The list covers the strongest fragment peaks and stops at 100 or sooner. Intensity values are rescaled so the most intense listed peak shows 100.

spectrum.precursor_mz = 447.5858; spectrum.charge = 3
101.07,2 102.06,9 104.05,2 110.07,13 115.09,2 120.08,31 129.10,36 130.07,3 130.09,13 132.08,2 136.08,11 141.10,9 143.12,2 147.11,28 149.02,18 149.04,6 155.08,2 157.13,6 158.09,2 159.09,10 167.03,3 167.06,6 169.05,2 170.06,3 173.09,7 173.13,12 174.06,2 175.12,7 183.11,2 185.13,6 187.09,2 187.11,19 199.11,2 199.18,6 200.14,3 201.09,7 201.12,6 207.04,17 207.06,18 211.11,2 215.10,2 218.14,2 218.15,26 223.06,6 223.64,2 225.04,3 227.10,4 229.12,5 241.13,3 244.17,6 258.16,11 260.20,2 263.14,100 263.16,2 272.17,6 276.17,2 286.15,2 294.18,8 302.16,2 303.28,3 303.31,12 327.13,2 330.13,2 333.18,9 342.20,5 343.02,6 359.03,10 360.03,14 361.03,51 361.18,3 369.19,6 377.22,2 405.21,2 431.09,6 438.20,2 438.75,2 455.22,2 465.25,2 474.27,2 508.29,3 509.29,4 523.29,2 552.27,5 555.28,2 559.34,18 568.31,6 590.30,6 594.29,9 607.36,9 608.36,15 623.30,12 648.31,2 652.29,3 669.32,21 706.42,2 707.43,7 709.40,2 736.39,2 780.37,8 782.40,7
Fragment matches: 147.11 y1 +K, 218.15 y2 +A, 333.18 y3 +D, 559.34 y5 +LL, 215.10 b2 +DV, 555.28 b5 +KPD, 669.32 b6 +N, 782.40 b7 +L, 129.10 y1-18, 130.09 y1-17, 200.14 y2-18, 201.12 y2-17, 652.29 b6-17, 187.11 a2
Leading candidate: DVKPDNLLLDAK, 99%
PTMs: none
Precursor mass error: +0.6 ppm
Bond coverage: 7 of 11
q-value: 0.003
Observed mass: 1339.736 Da
Order not shown by the fragments: D1-V2, K3-D5
Probable co-eluting peptide: FKTPELAEEFK, 3+, precursor 446.90. Ions: 276.17 b2, 294.18 y2, 377.22 b3, 552.27 y4, 623.30 y5, 736.39 y6

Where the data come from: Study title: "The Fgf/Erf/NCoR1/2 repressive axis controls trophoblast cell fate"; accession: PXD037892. Derived from Mus musculus. Conditions of this sample: strain: TSGFP trophoblast stem cell line; material: trophoblast stem cells; genotype: Tbl1x-3xFlag overexpression; treatment: PD0325901; dose: 3 µM; extract: anti-FLAG co-immunoprecipitation of nuclear extract, on-bead digest; method: Q Exactive HF. The enzyme used for digestion was trypsin. Fragmentation | HCD.